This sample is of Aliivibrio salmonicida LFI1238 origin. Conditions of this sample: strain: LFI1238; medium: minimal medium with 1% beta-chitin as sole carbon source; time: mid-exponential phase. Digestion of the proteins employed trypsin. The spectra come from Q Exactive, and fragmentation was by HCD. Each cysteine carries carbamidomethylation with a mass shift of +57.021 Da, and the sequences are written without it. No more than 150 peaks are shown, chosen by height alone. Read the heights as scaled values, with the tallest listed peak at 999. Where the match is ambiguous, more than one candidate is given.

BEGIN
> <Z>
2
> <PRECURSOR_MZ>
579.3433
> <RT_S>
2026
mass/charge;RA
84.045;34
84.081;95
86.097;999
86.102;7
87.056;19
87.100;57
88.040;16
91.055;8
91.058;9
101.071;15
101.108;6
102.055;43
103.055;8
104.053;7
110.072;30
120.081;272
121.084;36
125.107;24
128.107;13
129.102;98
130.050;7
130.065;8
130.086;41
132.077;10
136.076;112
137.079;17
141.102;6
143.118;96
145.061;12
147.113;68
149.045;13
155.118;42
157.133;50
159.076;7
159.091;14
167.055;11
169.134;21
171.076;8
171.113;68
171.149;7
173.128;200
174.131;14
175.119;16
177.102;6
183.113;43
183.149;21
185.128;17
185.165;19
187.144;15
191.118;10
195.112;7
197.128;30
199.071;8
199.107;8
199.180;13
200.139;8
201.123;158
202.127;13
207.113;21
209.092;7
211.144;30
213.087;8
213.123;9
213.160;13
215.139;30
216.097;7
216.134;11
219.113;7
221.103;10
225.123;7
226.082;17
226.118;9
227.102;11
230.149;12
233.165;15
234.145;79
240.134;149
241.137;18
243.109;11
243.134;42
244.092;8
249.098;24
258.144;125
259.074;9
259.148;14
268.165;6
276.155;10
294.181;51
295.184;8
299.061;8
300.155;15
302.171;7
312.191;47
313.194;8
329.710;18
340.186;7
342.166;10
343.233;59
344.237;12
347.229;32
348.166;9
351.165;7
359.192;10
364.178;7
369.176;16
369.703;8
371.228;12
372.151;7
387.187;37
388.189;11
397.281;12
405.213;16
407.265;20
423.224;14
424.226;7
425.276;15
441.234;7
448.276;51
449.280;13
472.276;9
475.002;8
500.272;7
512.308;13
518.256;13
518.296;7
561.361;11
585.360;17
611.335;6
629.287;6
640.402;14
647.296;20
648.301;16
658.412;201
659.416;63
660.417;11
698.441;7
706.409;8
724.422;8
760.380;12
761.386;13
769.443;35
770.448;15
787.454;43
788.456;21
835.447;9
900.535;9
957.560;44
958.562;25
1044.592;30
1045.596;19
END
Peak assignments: 147.113 is y1 +K, 234.145 is y2 +S, 347.229 is y3 +I, 448.276 is y4 +T, 561.361 is y5 +L, 658.412 is y6 +P, 329.710 is y6^2+, 787.454 is y7 +E, 900.535 is y8 +L, 957.560 is y9 +G, 1044.592 is y10 +S, 201.123 is b2 +LS, 258.144 is b3 +G, 371.228 is b4 +L, 500.272 is b5 +E, 129.102 is y1-18, 130.086 is y1-17, 216.134 is y2-18, 640.402 is y6-18, 769.443 is y7-18, 183.113 is b2-18, 240.134 is b3-18, 173.128 is a2, 230.149 is a3, 343.233 is a4, 472.276 is a5, 143.118 is int. GL-28, 145.061 is int. SG, 171.113 is int. GL, 183.149 is int. PL-28, 187.144 is int. LT-28, 197.128 is int. LT-18, 199.107 is int. EP-28, 209.092 is int. EP-18, 211.144 is int. PL, 215.139 is int. LT, 225.123 is int. LE-18, 227.102 is int. EP, 243.134 is int. LE, 294.181 is int. PLT-18, 300.155 is int. GLE, 302.171 is int. TIS, 312.191 is int. PLT, 340.186 is int. LEP, 387.187 is int. SGLE, 425.276 is int. PLTI, 441.234 is int. EPLT, 512.308 is int. PLTIS, 84.045 is E-18 immonium, 84.081 is K-17 immonium, 86.097 is L/I immonium, 101.108 is K immonium, 102.055 is E immonium, 87.100 is L/I immonium isotope, 174.131 is a2 isotope, 202.127 is b2 isotope, 241.137 is b3-18 isotope, 259.148 is b3 isotope, 295.184 is int. PLT-18 isotope, 313.194 is int. PLT isotope, 344.237 is a4 isotope, 388.189 is int. SGLE isotope, 449.280 is y4 isotope, 659.416 is y6 isotope, 660.417 is y6 2nd isotope, 770.448 is y7-18 isotope, 788.456 is y7 isotope, 958.562 is y9 isotope, 1045.596 is y10 isotope
Proposed peptide: LSGLEPLTISK (0.99)
Modified residues: none; Molecular formula: C52H92N12O17; Intensity explained: 72%; Bond coverage: 10 of 10; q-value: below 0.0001; Organism: Aliivibrio salmonicida; Precursor neutral mass: 1156.672 Da; Residues whose order the peaks leave open: none